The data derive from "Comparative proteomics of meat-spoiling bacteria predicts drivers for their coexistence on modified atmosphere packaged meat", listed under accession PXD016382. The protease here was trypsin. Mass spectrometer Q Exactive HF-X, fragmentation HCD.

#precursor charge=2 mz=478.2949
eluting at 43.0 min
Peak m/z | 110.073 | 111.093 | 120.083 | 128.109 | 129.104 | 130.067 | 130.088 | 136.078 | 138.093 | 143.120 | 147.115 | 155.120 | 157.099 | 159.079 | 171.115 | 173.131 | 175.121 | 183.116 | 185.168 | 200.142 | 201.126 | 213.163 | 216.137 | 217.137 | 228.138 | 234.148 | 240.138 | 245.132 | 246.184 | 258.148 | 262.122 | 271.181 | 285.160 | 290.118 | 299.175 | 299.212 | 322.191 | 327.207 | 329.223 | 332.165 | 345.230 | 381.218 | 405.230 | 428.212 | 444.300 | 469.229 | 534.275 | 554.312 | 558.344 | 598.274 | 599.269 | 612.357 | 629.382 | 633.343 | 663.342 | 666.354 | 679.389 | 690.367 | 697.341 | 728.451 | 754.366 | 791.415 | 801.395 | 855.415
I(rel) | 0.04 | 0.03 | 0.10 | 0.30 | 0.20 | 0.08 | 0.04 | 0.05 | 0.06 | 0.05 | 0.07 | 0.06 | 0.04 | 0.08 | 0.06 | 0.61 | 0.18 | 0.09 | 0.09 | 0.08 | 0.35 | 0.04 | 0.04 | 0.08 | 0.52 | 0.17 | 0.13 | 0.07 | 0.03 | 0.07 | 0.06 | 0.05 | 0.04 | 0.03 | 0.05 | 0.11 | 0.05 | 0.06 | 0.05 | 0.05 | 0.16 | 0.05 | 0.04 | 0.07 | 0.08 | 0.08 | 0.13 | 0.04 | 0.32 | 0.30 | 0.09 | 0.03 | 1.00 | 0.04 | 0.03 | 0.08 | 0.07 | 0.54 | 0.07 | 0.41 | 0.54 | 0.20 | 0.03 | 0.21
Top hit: GGLVANVGIR
Reliability: high, 99%
Chemical formula: C41H74N14O12
Error: +14.8 ppm
Intensity explained: 34%
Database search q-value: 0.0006
From protein: 30S ribosomal protein S1 (rpfA, A0A1D2LUN4)
Observed mass: 954.575 Da
Order taken from the database: G1-L3, G8-I9
Peak identities:
y1 175.121
y3 345.230
y4 444.300
y5 558.344
y6 629.382
y7 728.451
b3 228.138
b4 327.207
y2-NH3 271.181
y6-NH3 612.357
a3 200.142
a4 299.212
internal VAN 285.160